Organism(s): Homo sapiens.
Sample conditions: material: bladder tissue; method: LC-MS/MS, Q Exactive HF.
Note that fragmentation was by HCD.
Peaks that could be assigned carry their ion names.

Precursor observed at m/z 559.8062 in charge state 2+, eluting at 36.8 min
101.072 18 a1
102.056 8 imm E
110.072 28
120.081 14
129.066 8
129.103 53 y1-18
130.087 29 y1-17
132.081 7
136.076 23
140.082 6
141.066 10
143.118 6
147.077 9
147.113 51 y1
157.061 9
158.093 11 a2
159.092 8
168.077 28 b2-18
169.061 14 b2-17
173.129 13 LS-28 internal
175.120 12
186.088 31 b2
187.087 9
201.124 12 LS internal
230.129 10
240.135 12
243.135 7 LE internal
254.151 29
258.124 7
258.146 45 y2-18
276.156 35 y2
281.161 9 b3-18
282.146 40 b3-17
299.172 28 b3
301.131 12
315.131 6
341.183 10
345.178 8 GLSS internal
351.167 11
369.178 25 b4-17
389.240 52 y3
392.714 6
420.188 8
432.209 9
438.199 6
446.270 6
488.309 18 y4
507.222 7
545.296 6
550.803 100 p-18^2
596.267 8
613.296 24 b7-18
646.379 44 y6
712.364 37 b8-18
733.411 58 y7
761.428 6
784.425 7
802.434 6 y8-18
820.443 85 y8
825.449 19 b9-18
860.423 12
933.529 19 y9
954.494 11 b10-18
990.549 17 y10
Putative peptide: QGLSSSAVLEK
Probability: 0.99
Molecular formula: C47H83N13O18
Precursor error: -0.0 ppm
Share of listed intensity explained: 74%
Protein: Sphingosine-1-phosphate lyase 1 (SGPL1, O95470)
Location: 119-129
Observed mass: 1117.598 Da
Residues whose order the peaks leave open: S6-A7